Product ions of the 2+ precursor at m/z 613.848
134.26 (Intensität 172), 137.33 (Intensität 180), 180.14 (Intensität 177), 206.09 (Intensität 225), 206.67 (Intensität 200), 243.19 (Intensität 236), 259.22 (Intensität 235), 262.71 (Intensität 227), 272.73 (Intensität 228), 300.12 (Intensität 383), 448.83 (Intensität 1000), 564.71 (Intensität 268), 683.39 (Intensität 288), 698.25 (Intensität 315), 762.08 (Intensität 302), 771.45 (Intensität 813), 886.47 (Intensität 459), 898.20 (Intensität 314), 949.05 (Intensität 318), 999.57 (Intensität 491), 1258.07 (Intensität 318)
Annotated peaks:
mz,ion
300.12,internal-DSP
771.45,y6
886.47,y7
999.57,y8
Top candidate: INLDSPLWLR
Match probability: 90%
Also possible: none found
PTMs: none; Chemical formula: C57H91N15O15; Monoisotopic mass: 1225.6819 Da; Cleavages seen: 3 of 9; Observed mass: 1225.681 Da

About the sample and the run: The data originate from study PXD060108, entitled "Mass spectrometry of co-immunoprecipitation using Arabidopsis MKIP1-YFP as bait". Sampled organism(s): Arabidopsis thaliana. Sample details: strain: Col-0; extract: anti-YFP co-immunoprecipitate. Digested with trypsin. Mass spectrometer: Q Exactive. Fragment m/z values are singly charged equivalents where a charge could be assigned, and as recorded otherwise.